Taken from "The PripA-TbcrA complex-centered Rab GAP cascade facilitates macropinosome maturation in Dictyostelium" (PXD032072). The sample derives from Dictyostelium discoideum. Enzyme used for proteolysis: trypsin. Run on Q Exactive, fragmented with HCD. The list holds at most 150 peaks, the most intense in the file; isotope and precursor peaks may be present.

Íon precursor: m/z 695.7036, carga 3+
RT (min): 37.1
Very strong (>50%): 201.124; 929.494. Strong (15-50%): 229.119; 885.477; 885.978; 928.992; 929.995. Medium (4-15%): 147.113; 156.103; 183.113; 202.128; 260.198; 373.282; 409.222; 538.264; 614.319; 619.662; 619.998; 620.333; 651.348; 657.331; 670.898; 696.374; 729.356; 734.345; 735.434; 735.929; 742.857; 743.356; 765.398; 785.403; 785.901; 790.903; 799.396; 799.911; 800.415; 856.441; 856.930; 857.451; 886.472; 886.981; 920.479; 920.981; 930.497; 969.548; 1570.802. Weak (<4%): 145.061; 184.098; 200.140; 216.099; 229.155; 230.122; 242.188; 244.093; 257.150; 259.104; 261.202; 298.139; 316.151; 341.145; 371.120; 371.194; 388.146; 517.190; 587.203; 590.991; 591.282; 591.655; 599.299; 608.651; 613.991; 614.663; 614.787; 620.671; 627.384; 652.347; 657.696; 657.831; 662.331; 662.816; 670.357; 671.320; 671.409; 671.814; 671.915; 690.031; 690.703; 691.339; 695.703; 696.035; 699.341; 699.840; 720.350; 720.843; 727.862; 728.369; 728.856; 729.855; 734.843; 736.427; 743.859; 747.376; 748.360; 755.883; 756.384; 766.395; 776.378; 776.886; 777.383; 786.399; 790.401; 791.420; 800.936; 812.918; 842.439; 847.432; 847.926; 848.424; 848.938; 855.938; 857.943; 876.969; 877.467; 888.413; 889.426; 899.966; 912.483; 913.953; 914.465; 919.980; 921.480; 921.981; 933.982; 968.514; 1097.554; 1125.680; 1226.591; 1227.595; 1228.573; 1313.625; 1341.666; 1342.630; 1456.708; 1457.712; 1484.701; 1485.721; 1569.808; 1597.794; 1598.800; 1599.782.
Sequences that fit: {"DLSGNEESKRPENLE[Methyl]ILK": 0.65, "DLSGNEESKRPE[Methyl]NLEILK": 0.20}
From protein: PH domain-containing protein DDB_G0275795 (DDB_G0275795, Q1ZXL0) | Organism: Dictyostelium discoideum | Observed mass: 2084.089 Da
Fragment matches, taking the likeliest candidate:
147.113,y1 +K
260.198,y2 +L
373.282,y3 +I
627.384,y10++
670.898,y11++ +S
885.477,y15++
928.992,y16++ +S
619.662,y16+++
229.119,b2 +DL
316.151,b3 +S
1342.630,b12
242.188,y2-H2O
876.969,y15-NH3++
919.980,y16-H2O++
920.479,y16-NH3++
298.139,b3-H2O
662.816,b12-H2O++
776.378,b14-H2O++
201.124,a2
690.031,p-NH3+++
695.703,p+++
145.061,internal SG
216.099,internal NE-CO
229.155,internal LE[Methyl]-CO
244.093,internal NE
257.150,internal LE[Methyl]
259.104,internal SGN
341.145,internal PEN
371.194,internal NLE[Methyl]
388.146,internal SGNE
202.128,a2 isotope
230.122,b2 isotope
261.202,y2 isotope
619.998,y16+++ isotope
620.333,y16+++ 2nd isotope
620.671,y16+++ 3rd isotope
885.978,y15++ isotope
886.472,y15++ 2nd isotope
886.981,y15++ 3rd isotope
920.981,y16-NH3++ isotope
921.480,y16-NH3++ 2nd isotope
921.981,y16-NH3++ 3rd isotope
929.494,y16++ isotope
929.995,y16++ 2nd isotope
930.497,y16++ 3rd isotope